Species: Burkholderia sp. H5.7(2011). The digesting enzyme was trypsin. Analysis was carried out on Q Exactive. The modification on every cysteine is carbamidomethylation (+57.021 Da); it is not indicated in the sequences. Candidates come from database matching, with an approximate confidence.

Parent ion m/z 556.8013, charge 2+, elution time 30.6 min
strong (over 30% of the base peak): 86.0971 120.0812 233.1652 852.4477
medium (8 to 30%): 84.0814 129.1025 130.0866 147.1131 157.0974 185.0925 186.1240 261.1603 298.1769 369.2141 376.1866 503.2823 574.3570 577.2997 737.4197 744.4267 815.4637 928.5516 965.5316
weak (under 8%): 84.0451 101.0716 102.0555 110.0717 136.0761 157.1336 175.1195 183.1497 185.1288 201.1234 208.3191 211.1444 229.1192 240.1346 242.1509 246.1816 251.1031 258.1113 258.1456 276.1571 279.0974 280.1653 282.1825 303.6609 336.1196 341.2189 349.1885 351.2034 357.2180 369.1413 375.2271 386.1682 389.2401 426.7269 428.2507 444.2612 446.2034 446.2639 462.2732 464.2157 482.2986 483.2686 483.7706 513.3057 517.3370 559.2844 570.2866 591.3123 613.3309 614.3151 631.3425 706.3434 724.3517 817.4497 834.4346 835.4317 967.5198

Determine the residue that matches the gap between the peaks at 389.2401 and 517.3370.
A gap of 128.0969 fits lysine (K), residue mass 128.0950.

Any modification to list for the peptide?
Negative.

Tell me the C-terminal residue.
K, lysine.

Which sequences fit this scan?
- FLDYGKIEK | 99%

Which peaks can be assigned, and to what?
84.0451 immonium E-H2O | 84.0814 immonium K-NH3 | 86.0971 immonium L/I | 102.0555 immonium E | 120.0812 immonium F | 129.1025 y1-H2O | 130.0866 y1-NH3 | 136.0761 immonium Y | 147.1131 y1 | 186.1240 GK internal | 201.1234 LD-CO internal | 229.1192 LD internal | 233.1652 a2 | 251.1031 DY-CO internal | 258.1456 y2-H2O | 261.1603 b2 | 276.1571 y2 | 279.0974 DY internal | 336.1196 DYG internal | 349.1885 YGK internal | 369.2141 y6^2 | 376.1866 b3 | 389.2401 y3 | 426.7269 y7^2 | 428.2507 GKIE internal | 462.2732 YGKI internal | 464.2157 DYGK internal | 483.2686 y8^2 | 483.7706 y8^2 13C | 517.3370 y4 | 574.3570 y5 | 737.4197 y6 | 834.4346 y7-H2O | 835.4317 y7-H2O 13C | 852.4477 y7 | 965.5316 y8
Likely interfering peptide: SPIALQGAEVK, 2+, precursor 556.82. Ions: 185.0925 b2 | 246.1816 y2 | 298.1769 b3 | 375.2271 y3 | 446.2639 y4 | 482.2986 b5 | 503.2823 y5 | 631.3425 y6 | 744.4267 y7 | 815.4637 y8 | 928.5516 y9